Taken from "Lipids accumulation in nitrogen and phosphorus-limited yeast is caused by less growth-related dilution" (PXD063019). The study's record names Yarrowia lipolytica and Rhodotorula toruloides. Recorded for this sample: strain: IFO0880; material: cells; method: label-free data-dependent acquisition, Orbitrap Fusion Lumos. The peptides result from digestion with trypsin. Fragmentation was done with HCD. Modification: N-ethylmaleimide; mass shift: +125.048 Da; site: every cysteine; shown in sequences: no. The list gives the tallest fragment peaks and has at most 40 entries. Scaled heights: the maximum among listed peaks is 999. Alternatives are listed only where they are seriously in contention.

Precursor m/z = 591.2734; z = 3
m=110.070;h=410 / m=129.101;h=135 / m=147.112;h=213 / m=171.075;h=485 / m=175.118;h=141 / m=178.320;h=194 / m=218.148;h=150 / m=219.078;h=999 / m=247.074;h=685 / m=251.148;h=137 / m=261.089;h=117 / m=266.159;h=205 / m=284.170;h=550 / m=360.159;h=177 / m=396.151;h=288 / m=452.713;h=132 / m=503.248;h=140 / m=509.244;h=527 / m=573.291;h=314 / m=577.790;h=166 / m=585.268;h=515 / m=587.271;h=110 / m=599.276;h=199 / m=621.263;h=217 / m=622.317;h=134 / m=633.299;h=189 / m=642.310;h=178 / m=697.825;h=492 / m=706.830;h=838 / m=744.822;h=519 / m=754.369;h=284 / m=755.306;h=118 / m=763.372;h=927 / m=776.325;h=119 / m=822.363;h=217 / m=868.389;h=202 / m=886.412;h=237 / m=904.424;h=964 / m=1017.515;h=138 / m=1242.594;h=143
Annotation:
ion	m/z
imm. H	110.070
y1-18	129.101
y1	147.112
a2	219.078
b2	247.074
int. HL	251.148
y2-18	266.159
y2	284.170
b3	360.159
int. EEH	396.151
y8^2	452.713
y10^2	577.790
precursor-18^3	585.268
b10^2	587.271
y5	599.276
int. PAHAED	621.263
y11-18^2	633.299
y11^2	642.310
y12-18^2	697.825
y12^2	706.830
b13^2	744.822
y13-18^2	754.369
b6	755.306
y13^2	763.372
b7	868.389
y8-18	886.412
y8	904.424
y9	1017.515
Interpretation: DMIEEHLPAHAEDHK - 99%
Monoisotopic mass: 1770.7995 Da
Explained intensity: 79%
Bond coverage: 9 of 14
Neutral mass: 1770.798 Da
Residues whose order the peaks leave open: D1-M2, P8-H10, A11-D13